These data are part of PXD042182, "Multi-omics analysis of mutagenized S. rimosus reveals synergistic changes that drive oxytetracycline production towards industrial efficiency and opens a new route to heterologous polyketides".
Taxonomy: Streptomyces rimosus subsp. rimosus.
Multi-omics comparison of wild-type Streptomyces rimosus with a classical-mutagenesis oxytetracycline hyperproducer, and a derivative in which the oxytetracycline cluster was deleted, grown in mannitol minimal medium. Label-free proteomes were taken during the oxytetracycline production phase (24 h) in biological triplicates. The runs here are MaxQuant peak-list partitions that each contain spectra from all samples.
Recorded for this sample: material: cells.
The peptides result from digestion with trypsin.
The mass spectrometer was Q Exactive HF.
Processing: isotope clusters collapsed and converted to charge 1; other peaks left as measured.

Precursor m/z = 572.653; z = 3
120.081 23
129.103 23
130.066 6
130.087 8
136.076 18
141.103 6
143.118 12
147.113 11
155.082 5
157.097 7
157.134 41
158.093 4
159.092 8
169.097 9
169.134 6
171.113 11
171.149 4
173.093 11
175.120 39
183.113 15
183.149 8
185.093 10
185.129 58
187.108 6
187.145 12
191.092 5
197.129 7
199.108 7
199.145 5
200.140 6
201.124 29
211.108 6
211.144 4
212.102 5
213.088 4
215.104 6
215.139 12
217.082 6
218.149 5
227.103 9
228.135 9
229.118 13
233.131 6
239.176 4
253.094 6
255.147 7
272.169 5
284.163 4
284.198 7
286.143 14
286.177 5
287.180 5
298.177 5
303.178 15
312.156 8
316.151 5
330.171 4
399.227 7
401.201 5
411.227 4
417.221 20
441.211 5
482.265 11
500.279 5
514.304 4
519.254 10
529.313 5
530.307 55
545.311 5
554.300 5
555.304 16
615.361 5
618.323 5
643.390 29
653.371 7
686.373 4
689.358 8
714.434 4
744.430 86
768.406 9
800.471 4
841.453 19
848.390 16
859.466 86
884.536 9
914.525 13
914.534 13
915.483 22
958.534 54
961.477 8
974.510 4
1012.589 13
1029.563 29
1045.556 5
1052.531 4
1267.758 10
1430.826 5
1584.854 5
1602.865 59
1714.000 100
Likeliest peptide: LDGYVRPLLAVSEQR
Est. probability: 99%
Modifications: none | Share of listed intensity explained: 27% | Backbone bonds with an ion: 11 of 14 | From protein: Fructose-bisphosphate aldolase (fba2, A0ABY3Z4Z8) | Precursor neutral mass: 1714.937 Da | Residues whose order the peaks leave open: V5-R6, P7-L8, S12-E13
Peak annotations: y1 175.120; y2 303.178; y4 519.254; y5 618.323; y6 689.358; y9 1012.589; y11 1267.758; y12 1430.826; y13²⁺ 744.430; y14 1602.865; b2 229.118; b3 286.143; b8 914.525; b9²⁺ 514.304; y1-NH3 158.093; y14-H2O 1584.854; b2-H2O 211.108; b6-H2O 686.373; a2 201.124; internal LAV 284.198; internal VSE 316.151; immonium Y 136.076